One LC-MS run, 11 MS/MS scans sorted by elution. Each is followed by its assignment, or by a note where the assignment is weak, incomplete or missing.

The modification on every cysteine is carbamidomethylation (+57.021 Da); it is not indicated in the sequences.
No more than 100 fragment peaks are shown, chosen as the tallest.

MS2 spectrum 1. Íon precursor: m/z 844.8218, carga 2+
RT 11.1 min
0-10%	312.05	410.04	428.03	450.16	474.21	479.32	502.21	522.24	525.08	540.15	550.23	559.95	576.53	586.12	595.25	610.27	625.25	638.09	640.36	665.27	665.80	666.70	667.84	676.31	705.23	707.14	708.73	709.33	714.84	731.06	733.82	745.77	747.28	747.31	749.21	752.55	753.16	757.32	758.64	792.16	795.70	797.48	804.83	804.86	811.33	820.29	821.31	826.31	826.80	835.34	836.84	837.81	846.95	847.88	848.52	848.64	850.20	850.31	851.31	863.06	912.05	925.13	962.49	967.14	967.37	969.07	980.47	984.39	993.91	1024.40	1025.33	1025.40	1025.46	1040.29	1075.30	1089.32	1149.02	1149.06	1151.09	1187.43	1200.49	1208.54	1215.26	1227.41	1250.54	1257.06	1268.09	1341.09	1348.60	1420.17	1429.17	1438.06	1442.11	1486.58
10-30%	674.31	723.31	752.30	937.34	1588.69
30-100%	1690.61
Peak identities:
y8 937.34
b7 752.30
b6 665.27
b5 502.21
b8-18 821.31
a5 474.21
b13-18(2+) 705.23
y10 1187.43
y7 850.31
Proposed peptides:
- YGGSHYSSSGY(ph)SNSR [0.90]
Molecular formula: C67H94N21O29P | Precursor mass error: +1.6 ppm | Explained intensity: 10% | Source protein: Serine/arginine-rich splicing factor 8 (SRSF8, Q9BRL6)

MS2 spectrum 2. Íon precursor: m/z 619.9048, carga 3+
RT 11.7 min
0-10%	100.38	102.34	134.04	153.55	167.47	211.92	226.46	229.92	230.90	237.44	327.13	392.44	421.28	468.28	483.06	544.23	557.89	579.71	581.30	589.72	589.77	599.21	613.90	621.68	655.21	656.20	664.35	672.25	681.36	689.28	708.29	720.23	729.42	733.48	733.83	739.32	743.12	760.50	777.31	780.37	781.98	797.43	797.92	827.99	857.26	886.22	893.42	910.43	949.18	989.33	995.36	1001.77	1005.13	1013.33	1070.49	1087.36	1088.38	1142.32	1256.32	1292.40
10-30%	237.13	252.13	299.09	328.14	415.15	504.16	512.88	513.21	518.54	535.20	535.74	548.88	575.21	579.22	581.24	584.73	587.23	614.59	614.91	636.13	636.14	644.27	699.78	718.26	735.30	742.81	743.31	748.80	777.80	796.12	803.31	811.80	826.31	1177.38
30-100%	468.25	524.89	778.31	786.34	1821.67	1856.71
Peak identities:
y4 468.25
y13-98(2+) 13C 743.31
y12-17(2+) 699.78
y10-17(2+) 584.73
y9(2+) 535.74
y13-98(2+) 742.81
y14-18(2+) 826.31
y6 681.36
y8 910.43
y12(2+) 708.29
parent-18(3+) 613.90
Proposed peptides:
- STSS(ph)ETDCNDNVPSHK [0.40]
- S(ph)TSSETDCNDNVPSHK [0.40]
- ST(ph)SSETDCNDNVPSHK [0.05]
Positional isomers that this scan does not fully resolve.
Source protein: GRB2-associated-binding protein 1 (GAB1, Q13480)

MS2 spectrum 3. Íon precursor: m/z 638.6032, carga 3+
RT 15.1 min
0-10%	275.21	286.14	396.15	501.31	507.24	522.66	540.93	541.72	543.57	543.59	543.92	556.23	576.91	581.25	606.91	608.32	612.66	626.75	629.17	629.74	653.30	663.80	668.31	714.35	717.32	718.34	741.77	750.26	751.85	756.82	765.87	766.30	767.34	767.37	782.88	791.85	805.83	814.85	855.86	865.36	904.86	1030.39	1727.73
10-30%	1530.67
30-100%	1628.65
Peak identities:
y15 1628.65
y15-98 1530.67
y16 1727.73
y15(2+) 814.85
y15-18(2+) 805.83
y14(2+) 766.30
b3 286.14
y4 501.31
y5 668.31
y10-98(2+) 581.25
y14-98(2+) 717.32
y16-17(2+) 855.86
y2 275.21
PGGSAH internal 507.24
Proposed peptides:
- GEVPGGSAHY(ph)GGPS(ph)PEKK [0.85]
Molecular formula: C76H118N22O32P2 | Precursor mass error: +6.3 ppm | Explained intensity: 74% | Source protein: ATP-dependent DNA helicase Q5 (RECQL5, O94762)

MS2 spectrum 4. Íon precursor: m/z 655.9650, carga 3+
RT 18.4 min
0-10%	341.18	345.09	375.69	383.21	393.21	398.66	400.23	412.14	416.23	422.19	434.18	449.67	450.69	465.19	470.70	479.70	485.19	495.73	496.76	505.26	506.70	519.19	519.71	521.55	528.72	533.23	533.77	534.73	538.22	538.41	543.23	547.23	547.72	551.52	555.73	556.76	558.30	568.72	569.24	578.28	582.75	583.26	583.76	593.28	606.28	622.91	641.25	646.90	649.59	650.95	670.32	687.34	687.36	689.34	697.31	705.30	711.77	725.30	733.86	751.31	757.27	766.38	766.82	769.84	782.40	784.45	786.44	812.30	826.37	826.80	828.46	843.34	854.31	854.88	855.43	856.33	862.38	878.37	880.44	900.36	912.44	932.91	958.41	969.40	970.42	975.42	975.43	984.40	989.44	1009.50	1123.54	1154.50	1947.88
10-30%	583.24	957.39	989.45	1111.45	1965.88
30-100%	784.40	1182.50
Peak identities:
y8 784.40
b11 1182.50
parent 1965.88
b11-17(2+) 583.24
b10 1111.45
b8 957.39
a11 1154.50
y11(2+) 505.26
b10-17(2+) 547.72
b7 900.36
y6 558.30
b10-18(2+) 547.23
b6 843.34
y9 855.43
y7 687.34
y12(2+) 533.77
y4 400.23
b7(2+) 450.69
y11 1009.50
y8-18 766.38
b2 345.09
y10 912.44
y13 1123.54
y4-17 383.21
b11-18(2+) 582.75
y7-17 670.32
y18(2+) 932.91
Proposed peptides:
- TY(ph)RENVGGPGAPEGTPAGR [0.99]
Molecular formula: C79H125N26O31P | Precursor mass error: -0.5 ppm | Explained intensity: 63% | Source protein: BRD4-interacting chromatin-remodeling complex-associated protein (BICRA, Q9NZM4)

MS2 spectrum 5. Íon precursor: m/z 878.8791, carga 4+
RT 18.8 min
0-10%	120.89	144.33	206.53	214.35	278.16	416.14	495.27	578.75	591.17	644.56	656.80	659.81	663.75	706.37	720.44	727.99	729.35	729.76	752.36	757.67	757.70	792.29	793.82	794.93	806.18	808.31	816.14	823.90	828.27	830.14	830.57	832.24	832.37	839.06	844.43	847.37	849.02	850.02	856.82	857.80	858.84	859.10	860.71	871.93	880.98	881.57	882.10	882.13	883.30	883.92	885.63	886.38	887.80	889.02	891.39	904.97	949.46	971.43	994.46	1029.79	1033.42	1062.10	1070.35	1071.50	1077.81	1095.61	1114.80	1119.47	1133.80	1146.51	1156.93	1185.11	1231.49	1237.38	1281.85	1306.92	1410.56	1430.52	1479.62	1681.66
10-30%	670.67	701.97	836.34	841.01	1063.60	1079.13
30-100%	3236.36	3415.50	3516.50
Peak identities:
b30(3+) 1079.13
y30(4+) 836.34
y10 1146.51
b17-98(2+) 823.90
y31(3+) 1133.80
b19(2+) 994.46
y2 278.16
y12-98(2+) 656.80
y12 1410.56
y30(3+) 1114.80
y14 1681.66
y7 808.31
Proposed peptides:
- LGS(ph)ASSSHGSIQESHKASRDPS(ph)PIQDGNEDMK [0.25]
- LGSAS(ph)SSHGSIQESHKASRDPS(ph)PIQDGNEDMK [0.20]
- LGSASS(ph)SHGSIQESHKASRDPS(ph)PIQDGNEDMK [0.15]
- LGSASSS(ph)HGSIQESHKASRDPS(ph)PIQDGNEDMK [0.10]
Positional isomers that this scan does not fully resolve.

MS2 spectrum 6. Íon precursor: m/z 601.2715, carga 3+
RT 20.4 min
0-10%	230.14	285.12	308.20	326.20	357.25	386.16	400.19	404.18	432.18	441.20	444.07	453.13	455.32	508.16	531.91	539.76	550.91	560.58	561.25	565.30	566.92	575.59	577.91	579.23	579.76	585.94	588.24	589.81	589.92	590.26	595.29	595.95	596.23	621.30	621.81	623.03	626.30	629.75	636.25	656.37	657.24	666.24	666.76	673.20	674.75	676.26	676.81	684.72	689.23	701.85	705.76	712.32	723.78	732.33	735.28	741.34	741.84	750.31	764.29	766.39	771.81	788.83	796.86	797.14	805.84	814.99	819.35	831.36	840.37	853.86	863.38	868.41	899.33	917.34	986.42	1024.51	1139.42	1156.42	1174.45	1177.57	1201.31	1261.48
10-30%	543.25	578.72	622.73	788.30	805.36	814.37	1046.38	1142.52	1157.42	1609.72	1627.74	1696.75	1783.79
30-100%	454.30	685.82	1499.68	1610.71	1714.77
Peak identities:
y4 454.30
y13-17 1610.71
y12 1499.68
y11(2+) 685.82
y14 1714.77
y13 1627.74
y13(3+) 543.25
y13(2+) 814.37
y13-18 1609.72
y9 1142.52
y14-18 1696.75
b4 432.18
y3 357.25
y10(2+) 13C 621.81
y10(2+) 621.30
y7-18(2+) 441.20
a4 404.18
b3-18 285.12
b14-18(2+) 819.35
y8 986.42
b11-17(2+) 666.24
y6 656.37
y12-18(2+) 741.34
y11-18(2+) 676.81
b13(2+) 771.81
b11(2+) 674.75
PPL internal 308.20
Proposed peptides:
- SSQEEVRSY(ph)SDPPLK [0.99]
Molecular formula: C73H117N20O31P | Precursor mass error: -0.3 ppm | Explained intensity: 57% | Source protein: Heterogeneous nuclear ribonucleoprotein F (HNRNPF, P52597)

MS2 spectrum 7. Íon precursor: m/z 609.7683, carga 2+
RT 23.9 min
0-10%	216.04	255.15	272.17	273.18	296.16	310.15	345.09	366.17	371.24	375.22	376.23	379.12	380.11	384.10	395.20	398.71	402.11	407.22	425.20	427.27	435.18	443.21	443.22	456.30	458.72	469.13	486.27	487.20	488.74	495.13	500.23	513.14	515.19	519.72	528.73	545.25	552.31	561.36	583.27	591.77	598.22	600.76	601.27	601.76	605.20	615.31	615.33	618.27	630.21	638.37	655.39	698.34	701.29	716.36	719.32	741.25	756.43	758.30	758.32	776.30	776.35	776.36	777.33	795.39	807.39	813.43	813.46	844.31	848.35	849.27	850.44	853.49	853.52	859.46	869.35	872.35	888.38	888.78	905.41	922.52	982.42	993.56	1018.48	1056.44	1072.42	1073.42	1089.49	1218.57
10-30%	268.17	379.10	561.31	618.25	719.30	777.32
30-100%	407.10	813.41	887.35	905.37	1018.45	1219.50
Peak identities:
y7 905.37
y7-18 887.35
y8 1018.45
y5 719.30
y4 618.25
y9(2+) 545.25
b3-18 296.16
b4-18 425.20
y9 1089.49
b7 844.31
GTY(ph) internal 402.11
y3 375.22
GTY(ph)-18 internal 384.10
b4 443.21
GTY(ph)I internal 515.19
b5 500.23
b9 13C 1073.42
b9 1072.42
Imm-Y(ph) 216.04
parent-18(2+) 600.76
y5-18 701.29
b6-18 583.27
Proposed peptides:
- EAIEGTY(ph)IDK [0.99]
Molecular formula: C50H80N11O22P | Precursor mass error: +0.3 ppm | Explained intensity: 34% | Source protein: Small ribosomal subunit protein uS17 (RPS11, P62280)

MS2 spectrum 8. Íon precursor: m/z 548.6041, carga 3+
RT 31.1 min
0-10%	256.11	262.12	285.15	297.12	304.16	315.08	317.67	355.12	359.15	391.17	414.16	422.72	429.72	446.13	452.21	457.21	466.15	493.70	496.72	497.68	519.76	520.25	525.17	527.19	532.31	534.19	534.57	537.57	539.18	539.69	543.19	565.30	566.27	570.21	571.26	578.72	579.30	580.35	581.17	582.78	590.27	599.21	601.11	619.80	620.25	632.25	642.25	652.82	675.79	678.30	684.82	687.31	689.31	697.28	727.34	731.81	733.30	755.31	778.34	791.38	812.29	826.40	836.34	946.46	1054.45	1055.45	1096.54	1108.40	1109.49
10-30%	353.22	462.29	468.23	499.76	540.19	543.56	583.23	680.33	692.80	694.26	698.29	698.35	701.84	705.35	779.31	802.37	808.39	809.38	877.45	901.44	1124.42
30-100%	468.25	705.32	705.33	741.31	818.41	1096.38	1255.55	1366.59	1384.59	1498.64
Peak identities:
b11-18 1366.59
b11 1384.59
y10-18 1255.55
y5 705.32
b4-18 468.25
y6 818.41
b11(2+) 692.80
b6-18 680.33
b7-18 808.39
b7-17 809.38
y4 462.29
b9-17(2+) 583.23
b3-18 353.22
y9-17(2+) 571.26
Y(ph)TT internal 446.13
y5-18 687.31
b5-18 565.30
b7 826.40
y7 946.46
Proposed peptides:
- ELKDPDQLY(ph)TTLK [0.90]
Molecular formula: C70H115N16O27P | Precursor mass error: +3.0 ppm | Explained intensity: 34% | Source protein: Histone acetyltransferase KAT2A (KAT2A, Q92830)

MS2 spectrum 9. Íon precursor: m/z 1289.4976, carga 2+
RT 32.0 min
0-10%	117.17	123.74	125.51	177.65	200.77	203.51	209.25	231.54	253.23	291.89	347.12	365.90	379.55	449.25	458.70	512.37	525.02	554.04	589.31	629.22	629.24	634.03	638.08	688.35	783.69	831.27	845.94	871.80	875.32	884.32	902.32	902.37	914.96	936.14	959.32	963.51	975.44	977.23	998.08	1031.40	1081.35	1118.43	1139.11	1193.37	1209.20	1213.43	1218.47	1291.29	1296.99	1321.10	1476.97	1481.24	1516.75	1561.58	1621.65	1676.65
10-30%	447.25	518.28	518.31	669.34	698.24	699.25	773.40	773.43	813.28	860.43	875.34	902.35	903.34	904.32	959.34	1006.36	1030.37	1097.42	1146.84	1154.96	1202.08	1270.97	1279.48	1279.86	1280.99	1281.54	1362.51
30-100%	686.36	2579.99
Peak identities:
y6 686.36
parent-17(2+) 1280.99
y7 773.40
b10 1030.37
b9 959.34
b7-18 813.28
y8 860.43
y20(2+) 1097.42
y6-17 669.34
b6-18 698.24
y9 975.44
y10 1218.47
b7 831.27
b8-18 884.32
y5 589.31
b12-18 1213.43
b8 902.32
y15 1676.65
b5 629.22
Proposed peptides:
- (pyro)-QCLEDSDAGASNEY(ph)DSSPAAWNK [0.98]
Molecular formula: C103H149N28O46PS | Precursor mass error: +6.5 ppm | Explained intensity: 33% | Source protein: ATP-dependent DNA helicase Q1 (RECQL, P46063)

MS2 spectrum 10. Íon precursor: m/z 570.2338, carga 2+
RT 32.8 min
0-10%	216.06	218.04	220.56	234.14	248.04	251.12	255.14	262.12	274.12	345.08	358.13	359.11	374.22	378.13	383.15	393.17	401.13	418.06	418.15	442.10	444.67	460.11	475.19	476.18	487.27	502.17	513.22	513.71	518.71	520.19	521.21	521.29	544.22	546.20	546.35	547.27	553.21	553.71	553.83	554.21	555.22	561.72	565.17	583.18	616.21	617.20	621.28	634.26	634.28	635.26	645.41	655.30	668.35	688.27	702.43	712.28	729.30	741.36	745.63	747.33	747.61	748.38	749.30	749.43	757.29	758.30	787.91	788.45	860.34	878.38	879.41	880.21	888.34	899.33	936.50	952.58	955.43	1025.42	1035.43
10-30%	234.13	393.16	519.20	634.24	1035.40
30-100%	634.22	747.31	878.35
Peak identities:
y6 878.35
y5 747.31
y4 634.22
y3 519.20
b3 393.16
a2 234.13
y6-18 860.34
b2 262.12
parent-17(2+) 561.72
y7(2+) 513.22
DTY(ph) internal 460.11
y7 1025.42
y3-17 502.17
y4-17 617.20
y5-18 729.30
b5 621.28
y4-18 616.21
y2 418.15
Proposed peptides:
- NFMIDTY(ph)R [0.99]
Molecular formula: C47H71N12O17PS | Precursor mass error: +1.1 ppm | Explained intensity: 59%

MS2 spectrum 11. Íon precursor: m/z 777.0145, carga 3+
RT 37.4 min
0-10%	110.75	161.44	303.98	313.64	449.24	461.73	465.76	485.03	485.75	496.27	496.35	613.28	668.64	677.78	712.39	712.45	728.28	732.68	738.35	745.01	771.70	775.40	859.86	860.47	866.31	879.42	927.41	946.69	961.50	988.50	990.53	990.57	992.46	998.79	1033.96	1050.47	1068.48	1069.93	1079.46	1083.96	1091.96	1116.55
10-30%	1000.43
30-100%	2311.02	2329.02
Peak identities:
y15(2+) 1000.43
y6 712.39
y8-18(2+) 485.75
b13(2+) 859.86
b17(2+) 1091.96
y9 1116.55
b7-98 775.40
y8 988.50
Proposed peptides:
- ETVFTKS(ph)PY(ph)QEFTDHLVK [0.70]
- ETVFT(ph)KSPY(ph)QEFTDHLVK [0.10]
- ETVFT(ph)KS(ph)PYQEFTDHLVK [0.05]
Positional isomers that this scan does not fully resolve.
Source protein: Small ribosomal subunit protein uS5 (RPS2, P15880)

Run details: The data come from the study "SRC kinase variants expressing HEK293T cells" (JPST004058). organism=Homo sapiens. The sample: strain: HEK293T; material: cell lysate; extract: TiO2 phosphopeptide enrichment. Proteolysis was carried out with trypsin.